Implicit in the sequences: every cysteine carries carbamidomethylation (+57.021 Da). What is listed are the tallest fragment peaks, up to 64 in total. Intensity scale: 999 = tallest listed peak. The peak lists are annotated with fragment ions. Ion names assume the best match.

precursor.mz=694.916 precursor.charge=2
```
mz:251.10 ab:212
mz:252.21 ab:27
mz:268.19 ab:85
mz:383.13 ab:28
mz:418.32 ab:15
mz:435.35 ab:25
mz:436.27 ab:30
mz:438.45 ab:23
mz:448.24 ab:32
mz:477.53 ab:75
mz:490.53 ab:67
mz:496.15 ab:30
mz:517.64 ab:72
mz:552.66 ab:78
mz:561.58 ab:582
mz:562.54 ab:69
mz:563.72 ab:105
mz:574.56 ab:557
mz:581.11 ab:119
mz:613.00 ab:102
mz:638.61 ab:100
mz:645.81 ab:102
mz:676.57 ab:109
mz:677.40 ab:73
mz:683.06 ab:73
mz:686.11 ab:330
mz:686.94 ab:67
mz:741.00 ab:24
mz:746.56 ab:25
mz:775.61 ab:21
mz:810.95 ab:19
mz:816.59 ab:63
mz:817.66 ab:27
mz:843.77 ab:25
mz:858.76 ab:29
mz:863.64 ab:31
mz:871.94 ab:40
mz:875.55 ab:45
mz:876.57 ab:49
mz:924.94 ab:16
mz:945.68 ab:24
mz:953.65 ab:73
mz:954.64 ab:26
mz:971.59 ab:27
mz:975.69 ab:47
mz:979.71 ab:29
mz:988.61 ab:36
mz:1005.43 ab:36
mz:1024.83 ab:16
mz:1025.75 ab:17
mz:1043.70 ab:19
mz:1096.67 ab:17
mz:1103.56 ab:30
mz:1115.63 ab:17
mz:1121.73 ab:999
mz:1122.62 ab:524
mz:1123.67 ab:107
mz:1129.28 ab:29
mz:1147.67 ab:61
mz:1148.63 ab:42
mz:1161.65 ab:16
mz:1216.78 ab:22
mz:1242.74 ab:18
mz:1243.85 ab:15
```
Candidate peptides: no reliable match
Measured neutral mass: 1387.817 Da

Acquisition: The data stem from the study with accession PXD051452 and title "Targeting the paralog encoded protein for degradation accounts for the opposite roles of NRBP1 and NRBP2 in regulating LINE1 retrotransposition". The biological source of the sample is Homo sapiens. Recorded for this sample: strain: MCF-7; material: cells; extract: immunoprecipitate, in-gel trypsin digest. The digest was prepared with trypsin. Fragments were measured at unit resolution, so match them within 0.5 m/z.